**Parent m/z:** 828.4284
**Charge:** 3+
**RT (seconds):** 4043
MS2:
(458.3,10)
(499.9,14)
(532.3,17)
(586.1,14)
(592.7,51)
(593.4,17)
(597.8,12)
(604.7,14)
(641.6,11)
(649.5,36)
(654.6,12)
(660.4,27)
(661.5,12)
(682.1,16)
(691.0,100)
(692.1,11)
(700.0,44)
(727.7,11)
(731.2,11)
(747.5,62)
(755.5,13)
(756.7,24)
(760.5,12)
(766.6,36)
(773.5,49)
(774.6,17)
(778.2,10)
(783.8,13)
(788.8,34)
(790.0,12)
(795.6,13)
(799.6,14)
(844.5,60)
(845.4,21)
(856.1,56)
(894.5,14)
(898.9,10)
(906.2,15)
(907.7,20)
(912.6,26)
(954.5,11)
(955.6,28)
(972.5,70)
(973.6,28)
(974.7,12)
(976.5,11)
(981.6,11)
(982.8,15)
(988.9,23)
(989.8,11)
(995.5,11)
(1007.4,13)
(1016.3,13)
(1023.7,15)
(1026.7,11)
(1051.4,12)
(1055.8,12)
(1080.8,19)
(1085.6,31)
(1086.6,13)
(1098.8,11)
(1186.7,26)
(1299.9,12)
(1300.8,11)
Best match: VSHEE[Dehydrated]NQHLQLTIQALQDELR
Match confidence: 50%
Competing matches: VSHE[Dehydrated]ENQHLQLTIQALQDELR (15%)
Too few site-determining ions to place the modification firmly.
Assignments (best match): 532.3 [y_4]; 660.4 [y_5]; 773.5 [y_6]; 844.5 [y_7]; 972.5 [y_8]; 1085.6 [y_9]; 1186.7 [y_10]; 1299.9 [y_11]; 1016.3 [y_17++]; 1080.8 [y_18++]; 766.6 [y_19+++]; 592.7 [b_10++]; 649.5 [b_11++]; 700.0 [b_12++]; 756.7 [b_13++]; 856.1 [b_15++]; 912.6 [b_16++]; 976.5 [b_17++]; 1098.8 [b_19++]; 954.5 [y_8-H2O]; 955.6 [y_8-NH3]; 691.0 [b_12-H2O++]; 747.5 [b_13-H2O++]; 661.5 [y_5 isotope]; 774.6 [y_6 isotope]; 845.4 [y_7 isotope]; 973.6 [y_8 isotope]; 1086.6 [y_9 isotope]; 1300.8 [y_11 isotope]

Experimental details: Species in the dataset: Mus musculus and Rattus norvegicus. The sample: material: brain membrane fraction; treatment: affinity purification with anti-TAFA1; method: Orbitrap Elite, CID top10. Protease used: trypsin. Fragmentation was carried out by CID. MS2 resolution: low (0.5 m/z tolerance).